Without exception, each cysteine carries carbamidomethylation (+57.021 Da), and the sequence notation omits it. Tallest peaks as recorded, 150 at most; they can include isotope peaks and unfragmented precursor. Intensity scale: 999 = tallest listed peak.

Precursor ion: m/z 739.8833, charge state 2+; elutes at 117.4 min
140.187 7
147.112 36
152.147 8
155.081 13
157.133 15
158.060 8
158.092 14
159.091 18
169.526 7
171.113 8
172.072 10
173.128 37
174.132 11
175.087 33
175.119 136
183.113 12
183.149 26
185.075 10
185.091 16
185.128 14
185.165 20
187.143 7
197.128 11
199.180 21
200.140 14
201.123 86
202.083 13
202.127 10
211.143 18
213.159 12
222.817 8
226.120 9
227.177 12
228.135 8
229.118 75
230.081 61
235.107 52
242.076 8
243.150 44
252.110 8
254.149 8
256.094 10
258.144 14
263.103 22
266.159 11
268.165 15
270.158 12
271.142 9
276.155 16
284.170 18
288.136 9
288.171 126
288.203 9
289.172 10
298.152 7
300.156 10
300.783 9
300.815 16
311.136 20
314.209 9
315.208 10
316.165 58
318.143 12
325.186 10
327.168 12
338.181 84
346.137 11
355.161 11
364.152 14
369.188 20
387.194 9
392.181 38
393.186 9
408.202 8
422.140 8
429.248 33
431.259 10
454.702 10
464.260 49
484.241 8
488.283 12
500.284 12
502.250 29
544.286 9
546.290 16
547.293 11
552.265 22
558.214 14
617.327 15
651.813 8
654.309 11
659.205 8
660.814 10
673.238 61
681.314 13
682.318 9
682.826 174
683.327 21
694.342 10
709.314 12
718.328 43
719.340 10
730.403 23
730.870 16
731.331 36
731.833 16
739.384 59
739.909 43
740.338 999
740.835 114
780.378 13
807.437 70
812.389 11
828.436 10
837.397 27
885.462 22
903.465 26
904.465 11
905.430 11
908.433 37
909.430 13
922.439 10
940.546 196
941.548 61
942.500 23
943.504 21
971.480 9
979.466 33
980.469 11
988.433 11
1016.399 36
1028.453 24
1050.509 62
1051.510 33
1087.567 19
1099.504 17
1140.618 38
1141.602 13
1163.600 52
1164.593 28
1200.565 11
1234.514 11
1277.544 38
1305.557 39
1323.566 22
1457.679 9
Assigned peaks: 175.12 = y1 +R; 288.20 = y2 +L; 488.28 = y4 +EA; 617.33 = y5 +E; 730.40 = y6 +L; 940.55 = y8 +PL; 229.12 = b2 +VE; 392.18 = b3 +Y; 158.09 = y1-NH3; 201.12 = a2; 730.87 = parent-H2O 2+; 202.13 = a2 isotope; 393.19 = b3 isotope; 941.55 = y8 isotope
Peptide: VEYM(ox)PLLEEALR 99%
Modifications: oxidation on M4
Precursor mass error: +2.3 ppm
Cleavages seen: 8 of 11
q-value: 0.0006
Protein match: Acyl-CoA synthetase short-chain family member 3, mitochondrial (Acss3, A0A0G2K047)
Location: 228-239
Measured neutral mass: 1477.752 Da
Order taken from the database: V1-E2, P5-L6, E9-A10

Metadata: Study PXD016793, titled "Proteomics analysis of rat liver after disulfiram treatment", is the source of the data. The sample originates from Rattus norvegicus. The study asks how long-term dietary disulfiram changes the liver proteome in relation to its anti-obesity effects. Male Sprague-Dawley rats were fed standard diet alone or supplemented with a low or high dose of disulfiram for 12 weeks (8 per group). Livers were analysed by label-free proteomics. Conditions of this sample: strain: Sprague-Dawley; material: liver; treatment: none (standard diet alone); dose: 0 mg/kg body weight; medium: standard diet; time: 12 weeks. Protease for the digest: trypsin. Instrument = Q Exactive; fragmentation = HCD.